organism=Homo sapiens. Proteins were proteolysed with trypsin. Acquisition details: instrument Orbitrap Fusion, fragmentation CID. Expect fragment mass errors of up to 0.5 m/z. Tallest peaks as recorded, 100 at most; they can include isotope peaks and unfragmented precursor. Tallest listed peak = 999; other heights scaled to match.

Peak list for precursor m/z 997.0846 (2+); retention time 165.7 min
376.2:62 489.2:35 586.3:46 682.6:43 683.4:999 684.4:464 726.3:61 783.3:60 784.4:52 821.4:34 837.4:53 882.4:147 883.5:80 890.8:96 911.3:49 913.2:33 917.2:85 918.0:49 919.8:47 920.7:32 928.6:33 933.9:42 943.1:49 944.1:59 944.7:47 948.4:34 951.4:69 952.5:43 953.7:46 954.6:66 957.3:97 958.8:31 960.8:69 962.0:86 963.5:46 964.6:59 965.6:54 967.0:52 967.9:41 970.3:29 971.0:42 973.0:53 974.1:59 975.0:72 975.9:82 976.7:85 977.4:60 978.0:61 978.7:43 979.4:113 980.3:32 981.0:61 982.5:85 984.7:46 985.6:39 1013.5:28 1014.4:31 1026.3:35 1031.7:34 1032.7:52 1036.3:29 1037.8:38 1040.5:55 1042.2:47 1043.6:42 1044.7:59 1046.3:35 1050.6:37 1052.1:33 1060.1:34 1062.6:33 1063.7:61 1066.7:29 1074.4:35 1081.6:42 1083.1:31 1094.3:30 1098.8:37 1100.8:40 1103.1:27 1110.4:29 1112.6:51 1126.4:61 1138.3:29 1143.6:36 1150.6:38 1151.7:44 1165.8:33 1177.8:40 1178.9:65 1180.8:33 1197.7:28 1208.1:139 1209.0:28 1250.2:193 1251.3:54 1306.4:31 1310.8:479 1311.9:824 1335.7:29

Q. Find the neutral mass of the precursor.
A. Neutral mass = 2 × (m/z − 1.00728) = 1992.155 Da.

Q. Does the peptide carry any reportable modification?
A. Yes, this peptide has a TMT 6/10/11-plex tag on the N-terminus and a TMT 6/10/11-plex tag on K13.

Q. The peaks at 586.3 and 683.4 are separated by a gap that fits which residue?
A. The step is 97.1; proline (P) has residue mass 97.1 and matches it.

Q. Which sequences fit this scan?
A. [+229.1629]-QMFFVISLDPPIK[+229.1629]
Probability correct: 90%

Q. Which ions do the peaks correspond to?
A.
376.2	y1
586.3	y3
683.4	y4
783.3	b4
882.4	b5
1310.8	b9
684.4	y4 isotope
883.5	b5 isotope

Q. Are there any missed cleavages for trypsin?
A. There are none.

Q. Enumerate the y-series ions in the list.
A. y1, y3 and y4.

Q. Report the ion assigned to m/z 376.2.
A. m/z 376.2 is identified as y1, representing the last residue (K), charge 1+.

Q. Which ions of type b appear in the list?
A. b4, b5 and b9.